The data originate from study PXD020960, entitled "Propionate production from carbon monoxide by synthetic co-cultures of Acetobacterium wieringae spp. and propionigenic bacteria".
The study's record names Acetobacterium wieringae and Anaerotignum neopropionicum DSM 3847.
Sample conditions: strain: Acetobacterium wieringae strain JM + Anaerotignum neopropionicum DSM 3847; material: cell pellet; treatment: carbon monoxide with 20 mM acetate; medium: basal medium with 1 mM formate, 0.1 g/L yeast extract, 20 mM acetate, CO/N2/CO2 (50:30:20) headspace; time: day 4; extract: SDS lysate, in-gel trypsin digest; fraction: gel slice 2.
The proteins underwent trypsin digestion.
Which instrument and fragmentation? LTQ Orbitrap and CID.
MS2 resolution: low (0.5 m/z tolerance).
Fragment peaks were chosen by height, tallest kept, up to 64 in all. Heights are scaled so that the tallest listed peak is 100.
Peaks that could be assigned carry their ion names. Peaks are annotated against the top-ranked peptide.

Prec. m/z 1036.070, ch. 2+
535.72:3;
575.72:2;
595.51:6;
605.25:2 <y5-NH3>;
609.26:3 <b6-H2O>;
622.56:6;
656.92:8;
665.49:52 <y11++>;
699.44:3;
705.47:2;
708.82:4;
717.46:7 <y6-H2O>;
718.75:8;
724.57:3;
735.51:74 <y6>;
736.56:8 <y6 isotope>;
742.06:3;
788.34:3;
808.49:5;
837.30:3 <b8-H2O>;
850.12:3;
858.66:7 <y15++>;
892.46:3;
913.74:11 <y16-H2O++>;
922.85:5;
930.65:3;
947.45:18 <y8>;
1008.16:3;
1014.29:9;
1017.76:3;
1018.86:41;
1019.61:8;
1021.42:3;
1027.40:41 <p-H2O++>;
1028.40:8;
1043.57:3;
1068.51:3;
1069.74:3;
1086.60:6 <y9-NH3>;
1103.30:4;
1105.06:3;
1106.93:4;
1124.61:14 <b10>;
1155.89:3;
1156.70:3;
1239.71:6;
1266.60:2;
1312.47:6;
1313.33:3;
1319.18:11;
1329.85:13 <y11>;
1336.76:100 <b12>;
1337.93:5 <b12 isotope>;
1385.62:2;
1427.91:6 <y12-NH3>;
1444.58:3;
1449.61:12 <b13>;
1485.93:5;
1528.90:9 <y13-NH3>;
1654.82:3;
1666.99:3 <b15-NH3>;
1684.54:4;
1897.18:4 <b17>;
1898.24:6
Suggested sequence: NIQGITDLIRPDISFVNR
Match confidence: 99%
Formula: C91H151N27O28; Calculated monoisotopic mass: 2070.1222 Da; Backbone bonds with an ion: 6 of 17; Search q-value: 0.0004; Order not fixed by the main ion series: N1-Q3, G4-D7, L8-R10, P11-D12, S14-N17